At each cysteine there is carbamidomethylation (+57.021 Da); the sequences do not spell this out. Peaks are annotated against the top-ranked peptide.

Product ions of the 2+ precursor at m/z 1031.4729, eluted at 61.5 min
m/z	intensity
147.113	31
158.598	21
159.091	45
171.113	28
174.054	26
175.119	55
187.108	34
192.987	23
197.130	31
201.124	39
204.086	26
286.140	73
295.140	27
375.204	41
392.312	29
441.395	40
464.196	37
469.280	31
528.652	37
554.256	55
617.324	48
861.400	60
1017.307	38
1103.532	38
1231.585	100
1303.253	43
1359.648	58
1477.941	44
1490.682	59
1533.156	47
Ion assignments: 175.119 [y1 +R] | 375.204 [y3 +AE] | 617.324 [y5 +LE] | 861.400 [y7 +ED] | 1231.585 [y10 +ELQ] | 1359.648 [y11 +Q] | 1490.682 [y12 +M] | 554.256 [b5-H2O] | 201.124 [a2]
Shortlist:
* EVTNQMQELQEDLEAER, high
Chemical formula: C83H136N24O35S; Precursor mass error: -0.4 ppm; Cleavages seen: 7 of 16; Precursor neutral mass: 2060.931 Da; Order not fixed by the main ion series: E1-Q5, E8-Q10, E11-D12, L13-E14, A15-E16

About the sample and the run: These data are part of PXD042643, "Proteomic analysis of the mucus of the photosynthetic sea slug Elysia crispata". Taxon: Elysia crispata. Mucus extracted in Tris/urea/SDS buffer, reduced, alkylated, acetone-precipitated; SDS-PAGE, in-gel trypsin digestion; nanoLC (EASY-Spray C18, 120 min gradient) on Q Exactive Orbitrap MS/MS. Sample details: material: mucus; time: adult. The protease here was trypsin. Precursors were fragmented using HCD; instrument: Q Exactive.